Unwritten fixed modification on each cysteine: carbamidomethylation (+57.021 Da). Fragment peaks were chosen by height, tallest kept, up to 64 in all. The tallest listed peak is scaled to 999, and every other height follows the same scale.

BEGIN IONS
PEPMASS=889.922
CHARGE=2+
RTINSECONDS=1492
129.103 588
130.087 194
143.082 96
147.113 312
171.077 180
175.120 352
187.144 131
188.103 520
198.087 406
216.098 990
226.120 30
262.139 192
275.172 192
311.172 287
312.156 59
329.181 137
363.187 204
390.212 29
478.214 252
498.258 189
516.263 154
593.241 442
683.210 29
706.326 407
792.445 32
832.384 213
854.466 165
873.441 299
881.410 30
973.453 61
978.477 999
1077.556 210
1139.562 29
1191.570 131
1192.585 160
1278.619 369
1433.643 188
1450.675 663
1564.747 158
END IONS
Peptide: NTLGDSNVSGKLDDTDK (0.99)
Molecular formula: C71H119N21O32 | Calculated monoisotopic mass: 1777.8330 Da | Order not fixed by the main ion series: N1-T2, G4-D5, S9-K11
Peak annotations: 978.477 y9 | 216.098 b2 | 1450.675 y14 | 129.103 y1-H2O | 188.103 a2 | 593.241 y5 | 706.326 y6 | 198.087 b2-H2O | 1278.619 y12 | 147.113 y1 | 873.441 y8-H2O | 311.172 b3-H2O | 478.214 y4 | 1077.556 y10 | 363.187 y3 | 130.087 y1-NH3 | 262.139 y2 | 1433.643 y14-NH3 | 329.181 b3 | 1191.570 y11 | 312.156 b3-NH3 | 881.410 parent-NH3++

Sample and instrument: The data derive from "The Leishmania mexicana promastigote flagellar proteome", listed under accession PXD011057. The sample is from Leishmania mexicana MHOM/GT/2001/U1103. Conditions of this sample: run type: fraction series; time: promastigote stage; material: deflagellated cell bodies; extract: detergent-soluble (1% octylglucoside supernatant); fraction: gel slice 3. Protease for the digest: trypsin. Data were collected on Q Exactive.